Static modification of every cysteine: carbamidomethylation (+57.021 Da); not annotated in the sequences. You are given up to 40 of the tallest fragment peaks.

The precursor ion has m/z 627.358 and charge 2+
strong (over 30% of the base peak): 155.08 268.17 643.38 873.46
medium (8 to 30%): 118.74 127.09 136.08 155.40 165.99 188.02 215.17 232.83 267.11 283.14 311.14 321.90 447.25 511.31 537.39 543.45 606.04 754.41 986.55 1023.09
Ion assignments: y4 at 447.25, y6 at 643.38, y8 at 873.46, y9 at 986.55, b2 at 155.08, b3 at 268.17, y7-H2O at 754.41, a2 at 127.09
Putative peptide: GPLLTEPVSNVK
Assignment confidence: 0.90
Modifications: none
Calculated monoisotopic mass: 1252.7027 Da
Explained intensity: 62%
Source protein: D-alanine--D-alanine ligase (ddl, A0A9Q3QJU7)
Order taken from the database: G1-P2, T5-E6, P7-V8, S9-K12

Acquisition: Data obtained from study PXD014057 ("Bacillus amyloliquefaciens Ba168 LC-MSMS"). The sample material stems from Bacillus amyloliquefaciens. Conditions of this sample: strain: Ba168 (CGMCC 6462); material: culture supernatant proteins; medium: inorganic nitrogen medium (glucose, ammonium sulfate); time: 72 h; extract: ammonium sulfate precipitate, tryptic digest. Enzyme: trypsin. Which instrument? Q Exactive.